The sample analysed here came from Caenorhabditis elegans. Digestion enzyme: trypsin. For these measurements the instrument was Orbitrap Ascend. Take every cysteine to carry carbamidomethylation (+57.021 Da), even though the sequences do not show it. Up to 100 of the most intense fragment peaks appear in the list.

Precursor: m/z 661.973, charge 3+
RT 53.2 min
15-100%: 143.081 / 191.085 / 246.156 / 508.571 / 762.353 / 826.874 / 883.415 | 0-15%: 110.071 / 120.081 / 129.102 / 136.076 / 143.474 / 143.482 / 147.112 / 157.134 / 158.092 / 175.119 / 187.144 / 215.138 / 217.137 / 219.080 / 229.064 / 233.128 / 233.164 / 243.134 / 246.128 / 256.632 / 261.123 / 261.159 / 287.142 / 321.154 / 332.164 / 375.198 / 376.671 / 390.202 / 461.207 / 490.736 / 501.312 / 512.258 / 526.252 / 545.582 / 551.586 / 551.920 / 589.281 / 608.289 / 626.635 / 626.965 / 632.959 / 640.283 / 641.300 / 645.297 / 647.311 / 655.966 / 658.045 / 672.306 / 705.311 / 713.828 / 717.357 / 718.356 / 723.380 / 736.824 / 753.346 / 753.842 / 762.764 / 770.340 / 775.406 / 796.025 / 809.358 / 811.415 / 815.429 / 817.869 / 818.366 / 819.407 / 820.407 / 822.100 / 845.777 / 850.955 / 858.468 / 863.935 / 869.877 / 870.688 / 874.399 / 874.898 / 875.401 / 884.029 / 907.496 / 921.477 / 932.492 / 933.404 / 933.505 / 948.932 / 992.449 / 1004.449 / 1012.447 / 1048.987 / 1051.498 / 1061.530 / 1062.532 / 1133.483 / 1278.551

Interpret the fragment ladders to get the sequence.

The precursor at m/z 661.973 with charge 3+ has a neutral mass of 1982.897 Da.

With water plus a proton (19.018) as the starting point, the y ladder from the C-terminus reads:
y1 175.119: +156.101 = R
y2 246.156: +71.037 = A
y3 375.198: +129.042 = E
y4 512.258: +137.060 = H
y5 641.300: +129.042 = E
y6 770.340: +129.040 = E
y7 933.404: +163.064 = Y
y8 1004.449: +71.045 = A
y9 1133.483: +129.034 = E
Last y -> MH+ (whole peptide): 850.42 = a gap (residues unknown)

The b ladder begins at 1.007 (a proton) and is read from the N-terminus:
b2 219.080: +218.073 = a gap that may be A + M(+15.99), or M + S (this step gives no order)
b3 332.164: +113.084 = L/I
b4 461.207: +129.043 = E
b 1051.498: +590.291 = a gap (residues unknown)

Given the precursor mass, the b ion at 461.207 and the y ion at 1133.483 break bonds that are 390.22 apart: a gap (residues unknown)

Result: <gap 218.073>LE<gap 390.22>EAYEEHEAR, incomplete where a mass is shown. L = Leu or Ile.

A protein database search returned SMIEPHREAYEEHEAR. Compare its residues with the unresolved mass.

- SM: calculated 218.073, observed 218.073
- PHR: calculated 390.213, observed 390.22
Calculated mass 1982.890 Da; observed 1982.897 Da.

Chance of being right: 0.99
Peak assignments:
110.071 H immonium
136.076 Y immonium
158.092 y1-17
175.119 y1
191.085 a2
215.138 IE-28 internal
219.080 b2
243.134 IE internal
246.156 y2
256.632 y4^2
321.154 y5^2
332.164 b3
375.198 y3
376.671 y6-18^2
461.207 b4
490.736 b8^2
512.258 y4
526.252 b9^2
551.586 y13^3
551.920 y13^3 iso1
589.281 y14^3
632.959 y15^3
641.300 y5
645.297 y10^2
655.966 precursor-18^3
672.306 b11^2
705.311 y11-17^2
713.828 y11^2
736.824 b12^2
753.346 y12-18^2
753.842 y12-17^2
762.353 y12^2
770.340 y6
817.869 y13-18^2
818.366 y13-17^2
826.874 y13^2
869.877 b14^2
874.898 y14-17^2
875.401 y14-17^2 iso1
883.415 y14^2
933.404 y7
948.932 y15^2
992.449 precursor^2
1004.449 y8
1051.498 b9
1133.483 y9